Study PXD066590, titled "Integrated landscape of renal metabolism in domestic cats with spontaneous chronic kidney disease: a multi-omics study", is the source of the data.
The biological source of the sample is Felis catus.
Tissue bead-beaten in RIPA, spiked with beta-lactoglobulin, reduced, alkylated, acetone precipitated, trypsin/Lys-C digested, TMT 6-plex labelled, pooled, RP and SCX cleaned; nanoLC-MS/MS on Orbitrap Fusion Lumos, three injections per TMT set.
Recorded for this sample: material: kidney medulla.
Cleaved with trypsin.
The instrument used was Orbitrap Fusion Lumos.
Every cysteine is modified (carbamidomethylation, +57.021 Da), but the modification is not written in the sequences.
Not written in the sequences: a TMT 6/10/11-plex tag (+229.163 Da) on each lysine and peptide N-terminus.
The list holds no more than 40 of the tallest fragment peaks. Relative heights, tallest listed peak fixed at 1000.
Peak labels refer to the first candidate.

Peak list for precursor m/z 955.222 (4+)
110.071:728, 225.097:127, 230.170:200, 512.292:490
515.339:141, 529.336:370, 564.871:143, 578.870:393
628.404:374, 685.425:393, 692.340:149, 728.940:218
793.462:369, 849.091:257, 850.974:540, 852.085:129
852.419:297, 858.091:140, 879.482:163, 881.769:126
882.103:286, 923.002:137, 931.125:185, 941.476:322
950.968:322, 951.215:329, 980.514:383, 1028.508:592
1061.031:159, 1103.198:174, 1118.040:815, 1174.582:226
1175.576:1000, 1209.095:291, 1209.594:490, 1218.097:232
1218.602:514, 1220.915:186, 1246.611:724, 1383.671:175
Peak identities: 512.292 [y4] | 941.476 [y9] | 1028.508 [y10 +S] | 1175.576 [y11 +F] | 1246.611 [y12 +A] | 1383.671 [y13 +H] | 692.340 [y13++] | 529.336 [b5++] | 578.870 [b6++ +V] | 628.404 [b7++ +V] | 685.425 [b8++ +N] | 728.940 [b9++ +S] | 793.462 [b10++ +E] | 850.974 [b11++ +D] | 879.482 [b12++ +G] | 923.002 [b13++ +S] | 980.514 [b14++ +D] | 1118.040 [b16++ +CD] | 1174.582 [b17++ +L] | 1218.097 [b18++ +S] | 858.091 [b19+++ +H] | 881.769 [b20+++ +A] | 1209.095 [b18-H2O++] | 1209.594 [b18-NH3++] | 950.968 [prec-NH3++++] | 225.097 [SH internal] | 110.071 [imm. H] | 230.170 [whole tag] | 882.103 [b20+++ 13C] | 951.215 [prec-NH3++++ 13C] | 1218.602 [b18++ 13C]
Peptide: EVIKEVVNSEDGSDCDLSHAFSGSLGDLHSR (99%)
Mods: only the fixed ones
Molecular formula: C155[13C]8H259N43[15N]2O58S
Explained intensity: 87%
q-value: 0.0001